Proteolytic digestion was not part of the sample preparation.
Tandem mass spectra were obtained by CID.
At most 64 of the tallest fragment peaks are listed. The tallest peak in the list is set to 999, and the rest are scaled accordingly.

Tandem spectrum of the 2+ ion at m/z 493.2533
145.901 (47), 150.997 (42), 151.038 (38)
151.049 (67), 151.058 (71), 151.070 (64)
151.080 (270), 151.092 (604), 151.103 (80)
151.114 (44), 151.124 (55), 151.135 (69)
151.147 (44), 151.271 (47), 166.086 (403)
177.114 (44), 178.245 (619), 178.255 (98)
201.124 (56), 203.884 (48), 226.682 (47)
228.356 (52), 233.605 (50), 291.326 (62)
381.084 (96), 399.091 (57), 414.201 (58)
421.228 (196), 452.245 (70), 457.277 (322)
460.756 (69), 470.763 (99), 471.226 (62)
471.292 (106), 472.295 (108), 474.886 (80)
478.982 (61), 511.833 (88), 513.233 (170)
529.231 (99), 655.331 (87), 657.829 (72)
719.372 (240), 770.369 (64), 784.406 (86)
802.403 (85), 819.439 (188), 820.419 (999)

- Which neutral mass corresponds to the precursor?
  984.492 Da, obtained as 2 × (m/z − 1.00728).

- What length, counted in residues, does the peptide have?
  A total of 9 residues.

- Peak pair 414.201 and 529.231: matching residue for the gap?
  Gap of 115.030 observed, consistent with residue mass 115.027 for aspartate (D).

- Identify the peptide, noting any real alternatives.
  KSLGADFTF [99%]

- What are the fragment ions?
  166.086 y1+ +F; 414.201 y3+ +FT; 529.231 y4+ +D; 770.369 y7+ +LGA; 457.277 b5+; 719.372 b7+ +DF; 820.419 b8+ +T; 802.403 b8-H2O+

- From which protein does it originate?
  MMS19 nucleotide excision repair protein homolog (MMS19, Q96T76), residues 167 to 175.